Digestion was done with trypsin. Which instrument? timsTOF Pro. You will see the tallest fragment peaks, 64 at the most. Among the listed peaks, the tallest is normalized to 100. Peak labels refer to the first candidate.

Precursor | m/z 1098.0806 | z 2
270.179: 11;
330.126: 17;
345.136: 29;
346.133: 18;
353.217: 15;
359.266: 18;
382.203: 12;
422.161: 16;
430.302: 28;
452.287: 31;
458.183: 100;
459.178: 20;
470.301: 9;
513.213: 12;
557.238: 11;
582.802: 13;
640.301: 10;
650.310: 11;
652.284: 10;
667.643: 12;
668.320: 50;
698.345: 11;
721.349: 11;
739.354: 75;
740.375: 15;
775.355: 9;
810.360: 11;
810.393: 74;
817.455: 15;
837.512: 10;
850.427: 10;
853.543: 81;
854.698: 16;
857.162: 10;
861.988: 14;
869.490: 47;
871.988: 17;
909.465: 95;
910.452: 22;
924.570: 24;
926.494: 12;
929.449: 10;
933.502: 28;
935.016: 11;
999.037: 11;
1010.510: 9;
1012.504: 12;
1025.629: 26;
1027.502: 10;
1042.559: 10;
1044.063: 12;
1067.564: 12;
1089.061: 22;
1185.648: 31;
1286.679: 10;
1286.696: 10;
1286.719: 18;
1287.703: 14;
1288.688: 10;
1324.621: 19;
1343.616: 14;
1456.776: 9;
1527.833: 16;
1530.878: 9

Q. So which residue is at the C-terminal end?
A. That is lysine (K).

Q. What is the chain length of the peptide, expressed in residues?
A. The peptide is 21 residues long.

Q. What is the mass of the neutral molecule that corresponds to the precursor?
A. It comes to 2194.147 Da, via (m/z − 1.00728) × 2.

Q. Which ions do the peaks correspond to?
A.
359.266 → y3 +VIK
430.302 → y4 +A
853.543 → y8
924.570 → y9 +A
1025.629 → y10 +T
1185.648 → y11 +C[+57.0215]
1286.719 → y12 +T
1527.833 → y15 +AAV
869.490 → y17^2 +PL
330.126 → b3 +[+42.0106]-ASE
458.183 → b4 +Q
668.320 → b6 +PL
739.354 → b7 +A
810.393 → b8 +A
909.465 → b9 +V
1010.510 → b10 +T
650.310 → b6-H2O
721.349 → b7-H2O
1324.621 → b13-H2O
1089.061 → precursor-H2O^2
345.136 → internal-SEQ
353.217 → internal-PLAA
382.203 → internal-APVN

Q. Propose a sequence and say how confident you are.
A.
1. [+42.0106]-ASEQPLAAVTC[+57.0215]TAPVNIAVIK (very high)